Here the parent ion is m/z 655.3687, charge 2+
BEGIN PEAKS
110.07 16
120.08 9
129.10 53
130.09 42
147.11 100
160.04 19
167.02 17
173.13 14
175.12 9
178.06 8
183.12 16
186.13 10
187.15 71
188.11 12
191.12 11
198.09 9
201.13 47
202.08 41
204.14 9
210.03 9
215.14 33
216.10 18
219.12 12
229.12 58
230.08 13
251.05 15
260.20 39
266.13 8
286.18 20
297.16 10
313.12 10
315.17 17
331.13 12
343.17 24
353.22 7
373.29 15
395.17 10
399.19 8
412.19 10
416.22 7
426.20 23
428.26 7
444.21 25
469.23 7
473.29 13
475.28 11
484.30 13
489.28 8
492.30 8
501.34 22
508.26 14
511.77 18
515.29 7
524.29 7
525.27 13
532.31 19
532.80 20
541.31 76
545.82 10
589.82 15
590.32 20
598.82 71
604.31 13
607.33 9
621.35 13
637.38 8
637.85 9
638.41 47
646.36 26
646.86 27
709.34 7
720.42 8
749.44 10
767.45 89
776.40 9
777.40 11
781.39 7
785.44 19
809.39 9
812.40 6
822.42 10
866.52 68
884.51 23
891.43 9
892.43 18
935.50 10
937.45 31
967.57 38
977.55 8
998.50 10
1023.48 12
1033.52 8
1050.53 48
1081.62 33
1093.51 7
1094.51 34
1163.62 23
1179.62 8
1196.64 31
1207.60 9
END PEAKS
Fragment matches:
147.11,y1 +K
260.20,y2 +I
373.29,y3 +L
501.34,y4 +Q
638.41,y5 +H
767.45,y6 +E
866.52,y7 +V
967.57,y8 +T
1081.62,y9 +N
541.31,y9++
1196.64,y10 +D
598.82,y10++
229.12,b2 +ID
343.17,b3 +N
444.21,b4 +T
809.39,b7 +VEH
937.45,b8 +Q
469.23,b8++
1050.53,b9 +L
1163.62,b10 +I
129.10,y1-H2O
130.09,y1-NH3
749.44,y6-H2O
475.28,y8-H2O++
532.31,y9-H2O++
532.80,y9-NH3++
1179.62,y10-NH3
589.82,y10-H2O++
590.32,y10-NH3++
426.20,b4-H2O
525.27,b5-H2O
1033.52,b9-NH3
201.13,a2
315.17,a3
416.22,a4
781.39,a7
646.36,precursor-H2O++
646.86,precursor-NH3++
188.11,NT-CO internal
198.09,NT-H2O internal
202.08,DN-CO internal
216.10,NT internal
230.08,DN internal
313.12,DNT-H2O internal
331.13,DNT internal
395.17,EHQ internal
492.30,HQLI internal
508.26,EHQL internal
110.07,Imm-H
Match: IDNTVEHQLIK
Est. probability: 99%
PTMs: none
Elemental formula: C57H96N16O19
Calculated mass: 1308.7038 Da
Mass error: +14.6 ppm
Explained intensity: 68%
Cleavages seen: 10 of 10
Observed mass: 1308.723 Da
Probable co-eluting peptide: TIAMDSTDGLQR, 2+, precursor 654.33. Ions: y1 175.12, b2 215.14, b3 286.18, y4 473.29, y7 776.40, y8 891.43, y10 1093.51

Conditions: Sample conditions: material: bacterial cells; medium: meat simulation medium; time: exponential growth phase. The peptides come from proteins digested with trypsin. The mass spectrometer used was Q Exactive HF-X, with HCD as the fragmentation method.